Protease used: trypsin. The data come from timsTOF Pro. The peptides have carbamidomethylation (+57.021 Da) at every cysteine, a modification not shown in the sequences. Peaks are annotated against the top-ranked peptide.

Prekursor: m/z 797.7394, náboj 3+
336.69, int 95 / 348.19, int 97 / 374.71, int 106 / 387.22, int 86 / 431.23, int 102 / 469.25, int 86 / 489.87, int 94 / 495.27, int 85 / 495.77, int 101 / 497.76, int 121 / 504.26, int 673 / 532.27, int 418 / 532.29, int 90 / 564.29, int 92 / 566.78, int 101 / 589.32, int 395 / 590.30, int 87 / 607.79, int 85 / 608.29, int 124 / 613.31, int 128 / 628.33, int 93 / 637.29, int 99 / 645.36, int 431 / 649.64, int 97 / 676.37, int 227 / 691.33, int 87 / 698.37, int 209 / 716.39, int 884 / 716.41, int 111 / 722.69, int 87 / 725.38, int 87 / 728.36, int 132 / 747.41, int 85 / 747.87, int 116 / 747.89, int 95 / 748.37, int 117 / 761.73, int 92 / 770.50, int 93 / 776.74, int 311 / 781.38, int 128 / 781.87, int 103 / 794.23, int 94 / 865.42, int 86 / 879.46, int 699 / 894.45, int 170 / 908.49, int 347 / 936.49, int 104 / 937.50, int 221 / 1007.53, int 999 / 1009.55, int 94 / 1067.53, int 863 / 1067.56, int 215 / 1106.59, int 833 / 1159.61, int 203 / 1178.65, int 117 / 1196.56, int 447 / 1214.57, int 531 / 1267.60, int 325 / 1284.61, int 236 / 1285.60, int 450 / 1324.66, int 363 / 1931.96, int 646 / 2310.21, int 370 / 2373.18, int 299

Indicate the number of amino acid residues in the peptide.
22 residues long.

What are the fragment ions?
532.27 y5, 645.36 y6, 716.39 y7, 879.46 y8, 1067.53 y10, 1214.57 y11, 607.79 y11(2+), 1285.60 y12, 728.36 y14(2+), 676.37 b6, 387.22 b7(2+), 936.49 b8, 1007.53 b9, 504.26 b9(2+), 1106.59 b10, 589.32 b11(2+), 1324.66 b12, 628.33 y6-NH3, 698.37 y7-H2O, 431.23 y8-H2O(2+), 1196.56 y11-H2O, 1267.60 y12-H2O, 495.27 b9-H2O(2+), 1159.61 b11-H2O, 747.87 b14-H2O(2+), 748.37 b14-NH3(2+), 865.42 b16-NH3(2+), 908.49 a8, 348.19 internal-YAL, 495.77 b9-H2O(2+) M+1, 608.29 y11(2+) M+1

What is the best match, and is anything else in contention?
LPHLTNPYAVAM[Oxidation]TSYALANAEK
Certainty: 0.99

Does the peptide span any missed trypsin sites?
It has none.